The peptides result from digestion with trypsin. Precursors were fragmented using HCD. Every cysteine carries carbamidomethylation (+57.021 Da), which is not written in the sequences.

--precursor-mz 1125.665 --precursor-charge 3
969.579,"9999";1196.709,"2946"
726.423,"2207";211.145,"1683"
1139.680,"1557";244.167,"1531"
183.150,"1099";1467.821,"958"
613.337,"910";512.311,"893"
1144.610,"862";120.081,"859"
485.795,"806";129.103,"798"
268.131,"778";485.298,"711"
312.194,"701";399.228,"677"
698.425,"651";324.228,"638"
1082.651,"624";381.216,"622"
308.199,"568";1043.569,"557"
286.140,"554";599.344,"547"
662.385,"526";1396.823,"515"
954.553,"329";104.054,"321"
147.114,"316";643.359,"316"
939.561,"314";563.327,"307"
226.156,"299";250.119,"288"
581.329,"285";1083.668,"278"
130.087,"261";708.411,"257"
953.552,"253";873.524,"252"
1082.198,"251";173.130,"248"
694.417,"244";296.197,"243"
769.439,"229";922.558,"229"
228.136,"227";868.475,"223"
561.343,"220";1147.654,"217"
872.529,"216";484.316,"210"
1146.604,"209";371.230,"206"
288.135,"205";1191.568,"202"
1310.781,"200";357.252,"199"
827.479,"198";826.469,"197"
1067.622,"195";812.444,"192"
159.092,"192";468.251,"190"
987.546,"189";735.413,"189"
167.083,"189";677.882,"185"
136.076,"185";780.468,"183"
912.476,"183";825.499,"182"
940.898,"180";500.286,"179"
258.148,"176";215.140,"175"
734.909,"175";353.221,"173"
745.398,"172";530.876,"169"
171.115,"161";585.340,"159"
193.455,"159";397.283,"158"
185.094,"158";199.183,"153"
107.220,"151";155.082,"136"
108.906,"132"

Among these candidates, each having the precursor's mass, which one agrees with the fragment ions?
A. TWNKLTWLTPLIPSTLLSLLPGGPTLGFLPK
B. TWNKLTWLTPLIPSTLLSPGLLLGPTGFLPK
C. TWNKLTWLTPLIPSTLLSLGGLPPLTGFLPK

C fits best. Matched b and y ions stand at 15 for A, 14 for B and 20 for C.

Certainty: 0.99
Ion assignments: 147.114 [y1] | 244.167 [y2] | 357.252 [y3] | 561.343 [y5] | 662.385 [y6] | 872.529 [y8] | 969.579 [y9] | 485.298 [y9^2+] | 1082.651 [y10] | 1139.680 [y11] | 1196.709 [y12] | 1396.823 [y14] | 954.553 [y19^2+] | 288.135 [b2] | 643.359 [b5] | 1043.569 [b8] | 1144.610 [b9] | 677.882 [b11^2+] | 1467.821 [b12] | 826.469 [b14^2+] | 129.103 [y1-H2O] | 130.087 [y1-NH3] | 226.156 [y2-H2O] | 912.476 [b7-H2O] | 868.475 [b15-NH3^2+] | 167.083 [internal-PS-H2O] | 171.115 [internal-LG] | 183.150 [internal-PL-CO] | 185.094 [internal-PS] | 211.145 [internal-PL] | 215.140 [internal-LT] | 228.136 [internal-LGG] | 258.148 [internal-SLG] | 268.131 [internal-PST-H2O] | 286.140 [internal-PST] | 308.199 [internal-LPP] | 312.194 [internal-LTP] | 324.228 [internal-PLI] | 371.230 [internal-LSLG] | 399.228 [internal-IPST] | 512.311 [internal-PSTLL] | 599.344 [internal-PSTLLS] | 613.337 [internal-PPLTGF] | 120.081 [immonium F] | 159.092 [immonium W] | 485.795 [y9^2+ 13C]